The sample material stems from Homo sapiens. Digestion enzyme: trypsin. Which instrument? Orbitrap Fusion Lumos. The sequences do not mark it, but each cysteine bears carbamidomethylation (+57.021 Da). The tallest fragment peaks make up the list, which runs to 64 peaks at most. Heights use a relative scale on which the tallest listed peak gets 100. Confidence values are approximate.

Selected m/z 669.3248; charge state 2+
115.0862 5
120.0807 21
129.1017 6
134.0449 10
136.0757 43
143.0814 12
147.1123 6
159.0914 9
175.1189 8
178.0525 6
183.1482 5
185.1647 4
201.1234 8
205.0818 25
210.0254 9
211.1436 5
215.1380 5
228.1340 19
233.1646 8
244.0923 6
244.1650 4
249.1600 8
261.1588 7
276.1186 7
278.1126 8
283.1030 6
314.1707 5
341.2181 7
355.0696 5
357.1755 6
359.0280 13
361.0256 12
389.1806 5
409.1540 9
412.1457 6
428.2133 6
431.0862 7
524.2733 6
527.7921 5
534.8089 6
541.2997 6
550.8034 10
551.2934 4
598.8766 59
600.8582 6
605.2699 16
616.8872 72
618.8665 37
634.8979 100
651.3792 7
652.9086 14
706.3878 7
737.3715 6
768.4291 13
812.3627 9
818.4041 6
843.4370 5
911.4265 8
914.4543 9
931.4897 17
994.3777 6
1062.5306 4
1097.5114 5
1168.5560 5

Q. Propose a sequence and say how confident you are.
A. LNLEAINYMAAD (0.99)

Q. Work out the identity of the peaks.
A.
134.0449: y1
205.0818: y2
276.1186: y3
228.1340: b2
341.2181: b3
541.2997: b5
768.4291: b7
931.4897: b8
1062.5306: b9
524.2733: b5-NH3
914.4543: b8-NH3
314.1707: LEA internal
357.1755: NLE internal
409.1540: NYM internal
428.2133: NLEA internal
136.0757: imm(Y)

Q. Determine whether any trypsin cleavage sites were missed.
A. Count: 0.